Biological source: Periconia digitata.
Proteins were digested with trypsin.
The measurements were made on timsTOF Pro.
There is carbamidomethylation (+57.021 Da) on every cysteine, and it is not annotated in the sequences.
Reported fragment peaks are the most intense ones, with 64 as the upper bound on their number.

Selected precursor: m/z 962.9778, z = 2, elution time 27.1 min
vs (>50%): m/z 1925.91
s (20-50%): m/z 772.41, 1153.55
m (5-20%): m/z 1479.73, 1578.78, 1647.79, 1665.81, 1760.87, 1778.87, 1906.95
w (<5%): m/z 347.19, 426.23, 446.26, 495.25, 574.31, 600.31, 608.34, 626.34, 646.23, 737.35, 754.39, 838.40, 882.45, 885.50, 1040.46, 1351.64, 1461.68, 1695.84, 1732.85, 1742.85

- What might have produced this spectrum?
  {"TQAEAVHTSDIPTQVSLQ": 0.99}

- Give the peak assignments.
  m/z 347.19: y3
m/z 446.26: y4
m/z 574.31: y5
m/z 772.41: y7
m/z 885.50: y8
m/z 1695.84: y16
m/z 600.31: b6
m/z 737.35: b7
m/z 838.40: b8
m/z 1040.46: b10
m/z 1153.55: b11
m/z 1351.64: b13
m/z 1479.73: b14
m/z 1578.78: b15
m/z 1665.81: b16
m/z 1778.87: b17
m/z 754.39: y7-H2O
m/z 1461.68: b14-H2O
m/z 1647.79: b16-H2O
m/z 1760.87: b17-H2O
m/z 426.23: PTQV internal